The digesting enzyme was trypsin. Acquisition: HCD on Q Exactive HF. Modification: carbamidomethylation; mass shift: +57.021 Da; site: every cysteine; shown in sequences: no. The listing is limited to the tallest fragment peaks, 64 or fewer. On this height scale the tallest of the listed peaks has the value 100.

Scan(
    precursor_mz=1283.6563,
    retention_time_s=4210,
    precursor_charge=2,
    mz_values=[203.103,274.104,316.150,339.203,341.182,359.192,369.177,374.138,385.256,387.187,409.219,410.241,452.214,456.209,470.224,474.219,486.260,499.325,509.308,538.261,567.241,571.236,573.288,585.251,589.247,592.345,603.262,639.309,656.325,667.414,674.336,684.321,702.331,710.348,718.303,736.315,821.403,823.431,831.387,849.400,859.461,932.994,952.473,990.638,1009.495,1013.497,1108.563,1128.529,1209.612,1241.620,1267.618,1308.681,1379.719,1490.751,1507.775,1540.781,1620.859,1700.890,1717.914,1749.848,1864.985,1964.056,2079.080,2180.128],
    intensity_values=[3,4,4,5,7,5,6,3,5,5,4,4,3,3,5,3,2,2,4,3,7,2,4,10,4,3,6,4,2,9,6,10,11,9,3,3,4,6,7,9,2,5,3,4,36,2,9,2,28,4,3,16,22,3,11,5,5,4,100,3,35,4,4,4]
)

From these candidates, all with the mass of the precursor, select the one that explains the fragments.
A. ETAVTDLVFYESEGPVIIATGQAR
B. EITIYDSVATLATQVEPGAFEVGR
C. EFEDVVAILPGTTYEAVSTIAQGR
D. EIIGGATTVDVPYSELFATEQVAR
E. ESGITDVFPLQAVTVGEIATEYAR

The answer is E, ESGITDVFPLQAVTVGEIATEYAR. Matching b and y ions: 0 for A, 1 for B, 0 for C, 1 for D and 25 for E.

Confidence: 99%
Explained peaks: 1717.91 [y16], 1009.50 [y9], 1864.99 [y17], 1209.61 [y11], 1379.72 [y13], 1308.68 [y12], 1507.78 [y14], 702.33 [b7], 585.25 [b6-H2O], 684.32 [b7-H2O], 849.40 [b8], 1108.56 [y10], 710.35 [y6], 831.39 [b8-H2O], 603.26 [b6], 674.34 [a7], 369.18 [b4-H2O], 823.43 [y7], 470.22 [b5-H2O], 932.99 [y17(2+)], 339.20 [int PLQ], 359.19 [a4], 1540.78 [b15-NH3], 1620.86 [y15], 387.19 [b4], 409.22 [y3], 2180.13 [y20], 2079.08 [y19], 410.24 [int PLQA], 509.31 [int PLQAV], 316.15 [int TDV], 1700.89 [y16-NH3], 1964.06 [y18], 639.31 [y5], 821.40 [a8], 274.10 [b3], 1490.75 [y14-NH3], 952.47 [y8], 538.26 [y4], 859.46 [y16(2+)]